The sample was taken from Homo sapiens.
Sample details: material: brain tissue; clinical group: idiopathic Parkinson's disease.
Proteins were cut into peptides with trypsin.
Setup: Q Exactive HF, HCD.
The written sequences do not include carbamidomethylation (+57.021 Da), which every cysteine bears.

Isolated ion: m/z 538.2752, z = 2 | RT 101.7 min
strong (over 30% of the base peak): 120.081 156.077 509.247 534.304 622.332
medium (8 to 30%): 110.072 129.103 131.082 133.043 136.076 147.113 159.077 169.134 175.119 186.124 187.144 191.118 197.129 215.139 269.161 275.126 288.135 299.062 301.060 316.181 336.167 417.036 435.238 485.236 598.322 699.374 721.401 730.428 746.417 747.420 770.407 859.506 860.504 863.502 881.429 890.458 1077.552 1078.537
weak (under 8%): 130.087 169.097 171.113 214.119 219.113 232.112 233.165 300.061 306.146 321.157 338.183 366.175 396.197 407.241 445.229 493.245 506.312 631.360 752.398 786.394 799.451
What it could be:
1. GTFATLSELH 99%
Modified residues: none
Error: +1.2 ppm
Bond coverage: 7 of 9
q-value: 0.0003
Protein match: Hemoglobin subunit beta (HBB, P68871)
Position in protein: 84-93
Termini: one end was not made by the enzyme
Residues the ladder does not order: G1-T2, S7-E8
Assigned peaks: 120.081 F immonium | 156.077 y1 | 110.072 H immonium | 699.374 y6 | 485.236 y4 | 288.135 b3-H2O | 269.161 y2 | 770.407 y7 | 598.322 y5 | 131.082 a2 | 159.077 b2 | 752.398 y7-H2O | 306.146 b3